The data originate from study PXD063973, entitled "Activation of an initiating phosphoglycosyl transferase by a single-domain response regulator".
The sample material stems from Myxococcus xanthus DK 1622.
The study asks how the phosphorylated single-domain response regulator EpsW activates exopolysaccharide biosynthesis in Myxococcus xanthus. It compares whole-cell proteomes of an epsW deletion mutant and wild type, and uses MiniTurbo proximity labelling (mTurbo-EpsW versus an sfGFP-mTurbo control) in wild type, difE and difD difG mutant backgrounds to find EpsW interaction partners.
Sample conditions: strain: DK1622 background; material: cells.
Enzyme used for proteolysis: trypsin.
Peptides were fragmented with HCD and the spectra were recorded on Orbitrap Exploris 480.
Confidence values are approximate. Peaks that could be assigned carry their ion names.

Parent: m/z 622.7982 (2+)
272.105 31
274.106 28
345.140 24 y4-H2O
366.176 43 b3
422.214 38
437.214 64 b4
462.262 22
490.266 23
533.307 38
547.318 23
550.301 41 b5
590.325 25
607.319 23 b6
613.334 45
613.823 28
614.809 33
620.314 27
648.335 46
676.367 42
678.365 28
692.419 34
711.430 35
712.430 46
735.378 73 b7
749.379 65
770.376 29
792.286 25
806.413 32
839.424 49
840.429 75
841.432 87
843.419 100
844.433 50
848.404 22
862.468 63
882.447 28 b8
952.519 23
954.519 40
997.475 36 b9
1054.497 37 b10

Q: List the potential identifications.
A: DLHALGQFDGTA, firm

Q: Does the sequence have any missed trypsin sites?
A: No missed sites.

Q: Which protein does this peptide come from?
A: 1,4-alpha-glucan branching enzyme GlgB (glgB, Q1D654), residues 353 to 364.

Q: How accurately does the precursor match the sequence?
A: Calculated m/z: 622.7989; error: -1.2 ppm.

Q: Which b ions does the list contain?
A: b3, b4, b5, b6, b7, b8, b9 and b10.